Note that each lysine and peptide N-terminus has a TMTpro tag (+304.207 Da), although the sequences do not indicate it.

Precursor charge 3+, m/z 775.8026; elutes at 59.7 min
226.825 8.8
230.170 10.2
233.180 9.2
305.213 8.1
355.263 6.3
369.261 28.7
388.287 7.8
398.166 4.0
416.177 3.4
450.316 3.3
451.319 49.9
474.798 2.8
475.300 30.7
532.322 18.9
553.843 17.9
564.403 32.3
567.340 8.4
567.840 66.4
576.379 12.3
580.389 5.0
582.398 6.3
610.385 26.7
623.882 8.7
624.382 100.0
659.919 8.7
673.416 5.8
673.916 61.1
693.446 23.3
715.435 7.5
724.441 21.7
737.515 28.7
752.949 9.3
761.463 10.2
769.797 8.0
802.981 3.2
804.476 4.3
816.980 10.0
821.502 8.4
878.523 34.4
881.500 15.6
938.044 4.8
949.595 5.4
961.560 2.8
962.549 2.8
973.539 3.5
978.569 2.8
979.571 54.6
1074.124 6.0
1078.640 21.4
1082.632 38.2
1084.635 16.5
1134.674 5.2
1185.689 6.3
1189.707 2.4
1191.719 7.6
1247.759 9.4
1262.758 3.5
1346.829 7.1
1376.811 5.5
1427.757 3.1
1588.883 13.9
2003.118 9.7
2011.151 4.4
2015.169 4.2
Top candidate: KPDNALVTGQELK 0.99
Modified residues: only the fixed ones
Chemical formula: C85[13C]21H180N20[15N]6O30
Theoretical neutral mass: 2324.3885 Da
Precursor error: -1.1 ppm
Protein's organism: Bdellovibrio bacteriovorus
Peak identities: 451.319 is y1, 564.403 is y2, 693.446 is y3, 821.502 is y4, 878.523 is y5, 979.571 is y6, 1078.640 is y7, 1191.719 is y8, 1262.758 is y9, 1376.811 is y10, 1588.883 is y12, 737.515 is b1, 369.261 is b1++, 949.595 is b3, 475.300 is b3++, 532.322 is b4++, 1134.674 is b5, 567.840 is b5++, 1247.759 is b6, 624.382 is b6++, 1346.829 is b7, 673.916 is b7++, 724.441 is b8++, 752.949 is b9++, 816.980 is b10++, 881.500 is b11++, 938.044 is b12++, 804.476 is y4-NH3, 961.560 is y6-H2O, 962.549 is y6-NH3, 715.435 is b8-H2O++, 769.797 is parent-H2O+++, 398.166 is internal PDNA, 416.177 is internal TGQE, 305.213 is tag ion

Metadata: Taxon: Bdellovibrio bacteriovorus HD100. Conditions of this sample: strain: HD100 and K-12 MG1655; material: cell pellet; genotype: wild type; medium: Ca/HEPES buffer. Protein cleavage by trypsin. The experiment used Orbitrap Fusion Lumos as its mass spectrometer.